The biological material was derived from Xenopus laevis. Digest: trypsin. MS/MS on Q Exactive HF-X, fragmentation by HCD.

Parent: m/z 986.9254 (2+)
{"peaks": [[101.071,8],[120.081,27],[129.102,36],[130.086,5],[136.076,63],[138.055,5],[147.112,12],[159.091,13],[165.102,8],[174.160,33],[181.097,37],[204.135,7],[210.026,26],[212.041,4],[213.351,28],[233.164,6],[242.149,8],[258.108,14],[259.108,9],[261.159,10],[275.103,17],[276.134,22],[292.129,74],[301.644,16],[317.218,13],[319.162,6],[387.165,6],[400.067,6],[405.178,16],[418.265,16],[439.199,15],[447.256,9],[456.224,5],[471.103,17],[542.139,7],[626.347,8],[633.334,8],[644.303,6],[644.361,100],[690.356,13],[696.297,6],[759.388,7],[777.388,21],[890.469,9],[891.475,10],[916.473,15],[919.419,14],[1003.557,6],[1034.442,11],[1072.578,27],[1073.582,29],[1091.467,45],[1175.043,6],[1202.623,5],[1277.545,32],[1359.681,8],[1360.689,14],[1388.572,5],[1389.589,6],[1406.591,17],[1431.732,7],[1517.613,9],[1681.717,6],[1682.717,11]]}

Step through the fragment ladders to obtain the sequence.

Precursor m/z 986.9254, charge 2+, neutral mass 1971.836 Da.

From the C-terminus, the y series, with water plus one proton (19.018) as its origin:
y1 147.112: +128.094 = K
y3 317.218: +170.106 = a gap that may be A + V, or G + L/I (this step gives no order)
y4 418.265: +101.047 = T
y6 644.361: +226.096 = a gap that may be E + P (this step gives no order)
y7 759.388: +115.027 = D
y8 919.419: +160.031 = C(+57.02)
y9 1034.442: +115.023 = D
y10 1091.467: +57.025 = G
y11 1277.545: +186.078 = W
y12 1406.591: +129.046 = E
y14 1681.717: +275.126 = a gap that may be F + Q, or K + M(+15.99) (this step gives no order)
Taking the last y ion from MH+ leaves 291.13 = a gap that may be Q + Y (this step gives no order)

The b series goes from the N-terminus, and its starting value is a proton (1.007):
b2 292.129: +291.122 = a gap that may be Q + Y (this step gives no order)
b3 439.199: +147.070 = F
b5 696.297: +257.098 = a gap that may be A + W, or C(+57.02) + P, or E + Q (this step gives no order)

b 439.199 plus y 1406.591 differs from the neutral mass plus two protons by 128.06 = Q

Partial sequence: <gap 291.122>FQEWGDC(cam)D<gap 226.096>T<gap 170.106>K.

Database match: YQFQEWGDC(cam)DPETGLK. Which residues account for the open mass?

- YQ: calculated 291.122, observed 291.122
- PE: calculated 226.095, observed 226.096
- GL: calculated 170.106, observed 170.106
Calculated mass 1971.831 Da; observed 1971.836 Da.

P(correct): 99%
Matched peaks: imm Q = 101.071, imm F = 120.081, y_1-H2O = 129.102, y_1-NH3 = 130.086, imm Y = 136.076, y_1 = 147.112, imm W = 159.091, int QE = 258.108, b_2-NH3 = 275.103, int QF = 276.134, b_2 = 292.129, y_3 = 317.218, int FQE-H2O = 387.165, int FQE = 405.178, y_4 = 418.265, b_3 = 439.199, y_6-H2O = 626.347, y_6 = 644.361, b_5 = 696.297, y_7 = 759.388, y_8 = 919.419, y_9 = 1034.442, y_10 = 1091.467, y_11 = 1277.545, y_12-H2O = 1388.572, y_12 = 1406.591, y_13-NH3 = 1517.613, y_14 = 1681.717, y_14 isotope = 1682.717